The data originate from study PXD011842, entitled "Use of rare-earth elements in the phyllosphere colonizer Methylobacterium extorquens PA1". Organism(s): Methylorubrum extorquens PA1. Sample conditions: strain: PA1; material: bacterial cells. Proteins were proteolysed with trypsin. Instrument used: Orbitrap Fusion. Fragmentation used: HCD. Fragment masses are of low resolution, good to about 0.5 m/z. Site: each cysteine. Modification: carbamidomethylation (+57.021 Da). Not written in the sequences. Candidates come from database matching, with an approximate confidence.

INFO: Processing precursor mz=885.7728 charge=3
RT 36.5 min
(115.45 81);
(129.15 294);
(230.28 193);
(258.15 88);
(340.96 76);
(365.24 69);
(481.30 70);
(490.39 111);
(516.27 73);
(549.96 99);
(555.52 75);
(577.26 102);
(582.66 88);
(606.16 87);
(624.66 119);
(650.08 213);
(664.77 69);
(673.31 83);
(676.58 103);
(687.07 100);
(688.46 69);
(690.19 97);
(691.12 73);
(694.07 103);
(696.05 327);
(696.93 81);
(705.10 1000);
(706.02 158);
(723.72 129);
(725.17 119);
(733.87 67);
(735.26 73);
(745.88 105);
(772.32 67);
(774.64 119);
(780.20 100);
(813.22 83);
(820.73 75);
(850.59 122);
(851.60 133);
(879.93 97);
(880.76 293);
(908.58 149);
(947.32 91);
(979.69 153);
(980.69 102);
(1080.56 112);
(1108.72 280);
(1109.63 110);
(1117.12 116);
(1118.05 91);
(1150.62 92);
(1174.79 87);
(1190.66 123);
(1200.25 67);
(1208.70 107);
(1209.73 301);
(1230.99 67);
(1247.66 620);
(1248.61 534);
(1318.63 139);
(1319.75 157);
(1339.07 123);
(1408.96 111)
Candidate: TNARPSPALAETKAPANDSPQDFEK (prob. 90%)
PTMs: none
Matched intensity: 56%
Backbone bonds with an ion: 11 of 24
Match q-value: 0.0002
Protein: 8-amino-7-oxononanoate synthase (rkpG, A0A1S1P5A9)
Location: 25-49
Precursor neutral mass: 2654.297 Da
Order not shown by the fragments: T1-L9, A16-D18, P20-D22, E24-K25
Assigned peaks:
(115.45 81) [?];
(129.15 294) [y1-H2O];
(230.28 193) [?];
(258.15 88) [y2-H2O];
(340.96 76) [?];
(365.24 69) [?];
(481.30 70) [?];
(490.39 111) [b10^2];
(516.27 73) [?];
(549.96 99) [?];
(555.52 75) [?];
(577.26 102) [?];
(582.66 88) [?];
(606.16 87) [?];
(624.66 119) [y11^2];
(650.08 213) [?];
(664.77 69) [?];
(673.31 83) [?];
(676.58 103) [?];
(687.07 100) [?];
(688.46 69) [?];
(690.19 97) [?];
(691.12 73) [?];
(694.07 103) [?];
(696.05 327) [b14-H2O^2];
(696.93 81) [?];
(705.10 1000) [b14^2];
(706.02 158) [?];
(723.72 129) [?];
(725.17 119) [?];
(733.87 67) [?];
(735.26 73) [?];
(745.88 105) [?];
(772.32 67) [?];
(774.64 119) [y14^2];
(780.20 100) [b16-H2O^2];
(813.22 83) [?];
(820.73 75) [?];
(850.59 122) [y7];
(851.60 133) [?];
(879.93 97) [precursor-H2O^3];
(880.76 293) [?];
(908.58 149) [b9];
(947.32 91) [b19^2];
(979.69 153) [b10];
(980.69 102) [b10 13C];
(1080.56 112) [?];
(1108.72 280) [b11];
(1109.63 110) [b11 13C];
(1117.12 116) [b22^2];
(1118.05 91) [?];
(1150.62 92) [y10];
(1174.79 87) [?];
(1190.66 123) [b23^2];
(1200.25 67) [?];
(1208.70 107) [?];
(1209.73 301) [b12];
(1230.99 67) [?];
(1247.66 620) [y11];
(1248.61 534) [y11 13C];
(1318.63 139) [y12];
(1319.75 157) [?];
(1339.07 123) [?];
(1408.96 111) [b14]